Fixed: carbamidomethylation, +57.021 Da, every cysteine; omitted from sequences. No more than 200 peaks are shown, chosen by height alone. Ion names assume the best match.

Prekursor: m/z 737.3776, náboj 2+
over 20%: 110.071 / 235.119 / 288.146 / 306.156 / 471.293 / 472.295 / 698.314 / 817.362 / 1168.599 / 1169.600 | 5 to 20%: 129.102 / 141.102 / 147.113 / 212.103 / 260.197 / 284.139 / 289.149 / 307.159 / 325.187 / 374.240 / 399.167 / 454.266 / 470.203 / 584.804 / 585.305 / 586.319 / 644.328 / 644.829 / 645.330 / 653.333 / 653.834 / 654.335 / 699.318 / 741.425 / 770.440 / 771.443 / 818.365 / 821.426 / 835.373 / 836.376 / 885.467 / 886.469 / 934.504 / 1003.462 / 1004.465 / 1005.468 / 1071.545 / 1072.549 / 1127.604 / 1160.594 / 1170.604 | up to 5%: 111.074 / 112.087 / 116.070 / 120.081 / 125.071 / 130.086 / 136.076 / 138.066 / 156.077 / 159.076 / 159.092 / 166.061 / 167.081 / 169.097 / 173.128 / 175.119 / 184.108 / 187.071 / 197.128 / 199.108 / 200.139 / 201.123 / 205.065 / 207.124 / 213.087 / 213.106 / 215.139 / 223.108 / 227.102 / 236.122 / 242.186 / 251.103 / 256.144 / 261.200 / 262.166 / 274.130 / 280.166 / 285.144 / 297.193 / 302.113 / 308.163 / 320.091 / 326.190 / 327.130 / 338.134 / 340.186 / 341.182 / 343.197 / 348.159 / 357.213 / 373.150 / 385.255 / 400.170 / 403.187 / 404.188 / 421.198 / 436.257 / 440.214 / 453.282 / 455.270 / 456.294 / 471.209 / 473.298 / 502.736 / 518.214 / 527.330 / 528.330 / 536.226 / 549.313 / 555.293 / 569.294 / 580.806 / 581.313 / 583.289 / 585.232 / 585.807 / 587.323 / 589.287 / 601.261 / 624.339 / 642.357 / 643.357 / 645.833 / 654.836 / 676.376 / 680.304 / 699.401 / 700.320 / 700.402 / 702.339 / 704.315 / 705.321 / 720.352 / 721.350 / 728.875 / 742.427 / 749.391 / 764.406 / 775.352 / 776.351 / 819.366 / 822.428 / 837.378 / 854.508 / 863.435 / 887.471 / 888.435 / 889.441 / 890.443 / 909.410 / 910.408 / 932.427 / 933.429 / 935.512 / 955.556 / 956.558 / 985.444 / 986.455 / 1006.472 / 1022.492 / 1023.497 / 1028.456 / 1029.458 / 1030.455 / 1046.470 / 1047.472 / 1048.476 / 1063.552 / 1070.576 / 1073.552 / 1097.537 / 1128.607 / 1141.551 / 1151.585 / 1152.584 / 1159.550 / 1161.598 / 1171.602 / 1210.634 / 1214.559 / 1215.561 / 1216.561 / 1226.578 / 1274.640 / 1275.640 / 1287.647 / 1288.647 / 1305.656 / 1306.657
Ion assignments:
y1 +K	147.113
y2 +L	260.197
y3 +N	374.240
y4 +P	471.293
y5 +D	586.319
y6 +L	699.401
y7 +A	770.440
y8 +D	885.467
y9 +W	1071.545
y10 +P	1168.599
y10++	584.804
y11 +H	1305.656
y11++	653.333
b2 +AP	169.097
b3 +H	306.156
b5 +PW	589.287
b6 +D	704.315
b7 +A	775.352
b8 +L	888.435
b9 +D	1003.462
b11 +PN	1214.559
y1-H2O	129.102
y1-NH3	130.086
y2-H2O	242.186
y3-NH3	357.213
y4-H2O	453.282
y4-NH3	454.266
y5-NH3	569.294
y11-H2O	1287.647
y11-H2O++	644.328
b3-H2O	288.146
b9-H2O	985.444
a2	141.102
internal DA-CO	159.076
internal PN-CO	184.108
internal DA	187.071
internal PH-CO	207.124
internal PN	212.103
internal DP	213.087
internal PH	235.119
internal PW-CO	256.144
internal PW	284.139
internal WD	302.113
internal PNL	325.187
internal DPN	327.130
internal WDA	373.150
internal PWD	399.167
internal HPW	421.198
internal LDPN	440.214
internal PWDA	470.203
internal HPWD	536.226
internal PWDAL	583.289
internal PWDALD	698.314
imm(H)	110.071
imm(W)	159.092
imm(H) isotope	111.074
internal PN isotope	213.106
internal PH isotope	236.122
y2 isotope	261.200
internal PW isotope	285.144
b3-H2O isotope	289.149
b3 isotope	307.159
b3 2nd isotope	308.163
internal PNL isotope	326.190
internal PWD isotope	400.170
y4-NH3 isotope	455.270
internal PWDA isotope	471.209
y4 isotope	472.295
y4 2nd isotope	473.298
y10++ isotope	585.305
y10++ 2nd isotope	585.807
y5 isotope	587.323
y11++ isotope	653.834
y11++ 2nd isotope	654.335
y11++ 3rd isotope	654.836
internal PWDALD isotope	699.318
internal PWDALD 2nd isotope	700.320
y6 isotope	700.402
b6 isotope	705.321
y7 isotope	771.443
b7 isotope	776.351
y8 isotope	886.469
y8 2nd isotope	887.471
b8 isotope	889.441
b8 2nd isotope	890.443
b9 isotope	1004.465
b9 2nd isotope	1005.468
b9 3rd isotope	1006.472
y9 isotope	1072.549
y9 2nd isotope	1073.552
y10 isotope	1169.600
y10 2nd isotope	1170.604
y10 3rd isotope	1171.602
b11 isotope	1215.561
b11 2nd isotope	1216.561
y11-H2O isotope	1288.647
y11 isotope	1306.657
Leading candidate: APHPWDALDPNLK
Probability: 0.99
Modified residues: none
Elemental formula: C68H100N18O19
Intensity explained: 72%
Bonds covered: 11 of 12
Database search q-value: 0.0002
Observed mass: 1472.741 Da
Termini: one end was not made by the enzyme

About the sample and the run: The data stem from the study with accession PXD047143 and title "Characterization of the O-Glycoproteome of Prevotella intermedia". Organism of origin: Prevotella intermedia ATCC 25611 = DSM 20706. Sample conditions: strain: ATCC 25611. The digesting enzyme was trypsin. MS instrument: Orbitrap Fusion Lumos.